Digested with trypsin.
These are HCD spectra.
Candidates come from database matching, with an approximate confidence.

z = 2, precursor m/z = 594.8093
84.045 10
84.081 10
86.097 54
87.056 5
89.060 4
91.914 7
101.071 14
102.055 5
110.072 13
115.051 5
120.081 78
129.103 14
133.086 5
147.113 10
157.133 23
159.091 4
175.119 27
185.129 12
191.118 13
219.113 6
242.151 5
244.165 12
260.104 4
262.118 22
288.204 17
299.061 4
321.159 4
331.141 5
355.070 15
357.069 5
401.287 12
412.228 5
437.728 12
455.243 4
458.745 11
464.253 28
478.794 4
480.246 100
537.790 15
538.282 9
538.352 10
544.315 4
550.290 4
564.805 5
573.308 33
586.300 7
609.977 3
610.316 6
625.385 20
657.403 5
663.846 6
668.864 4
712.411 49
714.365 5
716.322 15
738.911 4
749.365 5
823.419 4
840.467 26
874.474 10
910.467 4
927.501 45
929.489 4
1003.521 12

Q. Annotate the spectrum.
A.
F immonium: 120.081
L/I immonium: 86.097
y6: 712.411
y8: 927.501
y8²⁺: 464.253
y1: 175.119
y7: 840.467
b2: 262.118
y5: 625.385
y2: 288.204
y9²⁺: 537.790
Q immonium: 101.071
H immonium: 110.072
y3: 401.287
y4: 538.352
Q-NH3 immonium: 84.045
parent-NH3²⁺: 586.300
a1: 87.056
b3-H2O: 331.141
y7-NH3²⁺: 412.228
b1: 115.051
a3: 321.159
y8-NH3: 910.467
y8-H2O²⁺: 455.243

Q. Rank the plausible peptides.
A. [Carbamyl]-AFSQSSHLLR (99%)